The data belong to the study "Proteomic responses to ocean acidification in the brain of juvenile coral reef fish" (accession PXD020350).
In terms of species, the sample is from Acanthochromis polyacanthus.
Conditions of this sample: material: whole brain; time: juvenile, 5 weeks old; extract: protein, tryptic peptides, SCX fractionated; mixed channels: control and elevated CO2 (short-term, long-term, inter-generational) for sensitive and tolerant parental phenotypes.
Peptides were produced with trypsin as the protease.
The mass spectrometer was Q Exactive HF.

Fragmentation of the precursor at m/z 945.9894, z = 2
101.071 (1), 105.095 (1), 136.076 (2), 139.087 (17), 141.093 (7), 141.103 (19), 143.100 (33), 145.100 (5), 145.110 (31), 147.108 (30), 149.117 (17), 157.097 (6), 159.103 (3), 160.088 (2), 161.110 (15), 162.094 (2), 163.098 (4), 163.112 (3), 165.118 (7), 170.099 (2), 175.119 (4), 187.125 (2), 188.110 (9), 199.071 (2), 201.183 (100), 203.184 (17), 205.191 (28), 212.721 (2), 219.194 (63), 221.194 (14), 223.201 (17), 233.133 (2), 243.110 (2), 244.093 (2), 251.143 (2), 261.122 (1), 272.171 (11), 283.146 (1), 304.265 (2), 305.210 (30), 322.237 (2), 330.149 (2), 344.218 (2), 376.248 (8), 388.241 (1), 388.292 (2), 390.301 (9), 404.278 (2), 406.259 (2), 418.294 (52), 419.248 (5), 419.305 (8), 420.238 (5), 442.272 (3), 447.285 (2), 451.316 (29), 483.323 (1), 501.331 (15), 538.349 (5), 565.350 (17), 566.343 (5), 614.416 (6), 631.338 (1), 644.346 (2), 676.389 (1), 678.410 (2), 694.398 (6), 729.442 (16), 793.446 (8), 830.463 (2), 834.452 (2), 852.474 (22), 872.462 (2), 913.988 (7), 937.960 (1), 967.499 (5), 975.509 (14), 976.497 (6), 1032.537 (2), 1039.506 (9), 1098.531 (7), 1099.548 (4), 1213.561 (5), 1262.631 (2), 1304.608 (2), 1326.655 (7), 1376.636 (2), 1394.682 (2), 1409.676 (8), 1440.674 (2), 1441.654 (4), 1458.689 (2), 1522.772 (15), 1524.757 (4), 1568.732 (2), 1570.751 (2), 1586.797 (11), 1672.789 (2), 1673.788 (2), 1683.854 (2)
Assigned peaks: 418.294 -> b1+ | 305.210 -> cleaved tag | 451.316 -> y1+ | 852.474 -> y5+ | 729.442 -> b4-CH4SO+ | 501.331 -> b2-CH4SO+ | 975.509 -> b6-CH4SO+ | 1039.506 -> b6+ | 390.301 -> a1+ | 793.446 -> b4+ | 1409.676 -> y10-CH4SO+ | 1326.655 -> y9+ | 1098.531 -> y7+ | 913.988 -> parent-CH4SO++ | 614.416 -> b3-CH4SO+ | 694.398 -> y3+ | 967.499 -> y6+ | 1213.561 -> y8+ | 1440.674 -> b10+ | 834.452 -> y5-H2O+ | 678.410 -> b3+ | 676.389 -> y3-H2O+
Matches:
* [iTRAQ8plex]-LM[Oxidation]LDMDGTENK[iTRAQ8plex] [secure, 99%]
PTMs: an iTRAQ 8-plex tag on the N-terminus, oxidation on M2 and an iTRAQ 8-plex tag on K11; Formula: C65[13C]14H135N19[15N]2O27S2; Precursor error: -2.4 ppm; Explained intensity: 29%